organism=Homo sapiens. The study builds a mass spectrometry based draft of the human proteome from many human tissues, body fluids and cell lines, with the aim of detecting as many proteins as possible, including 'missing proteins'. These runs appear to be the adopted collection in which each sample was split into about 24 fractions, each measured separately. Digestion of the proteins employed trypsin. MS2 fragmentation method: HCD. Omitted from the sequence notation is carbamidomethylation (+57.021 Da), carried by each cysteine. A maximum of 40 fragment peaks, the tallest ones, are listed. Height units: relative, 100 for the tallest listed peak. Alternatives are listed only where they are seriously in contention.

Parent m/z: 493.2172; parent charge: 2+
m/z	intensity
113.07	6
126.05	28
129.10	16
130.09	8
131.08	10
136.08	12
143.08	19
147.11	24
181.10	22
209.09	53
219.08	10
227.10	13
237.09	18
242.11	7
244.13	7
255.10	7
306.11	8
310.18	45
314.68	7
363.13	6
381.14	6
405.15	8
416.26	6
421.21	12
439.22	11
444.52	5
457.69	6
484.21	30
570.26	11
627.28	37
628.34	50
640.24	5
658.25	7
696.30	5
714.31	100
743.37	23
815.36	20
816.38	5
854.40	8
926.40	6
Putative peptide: (ac)-QTSGMEYK
How sure: 0.99
Runners-up: none found
Calculated mass: 984.4222 Da
Protein: Calnexin (CANX, P27824)
Residues: 508-515
Measured neutral mass: 984.420 Da
Residues the ladder does not order: none
Peak labels:
y1	147.11
y2	310.18
y3	439.22
y4	570.26
y5	627.28
y6	714.31
y7	815.36
y1-18	129.10
y1-17	130.09
y3-18	421.21
y6-18	696.30
b2-17	255.10
b6-18	658.25
a1	143.08
a2	244.13
precursor-18^2	484.21
internal SGME	405.15
imm. Y	136.08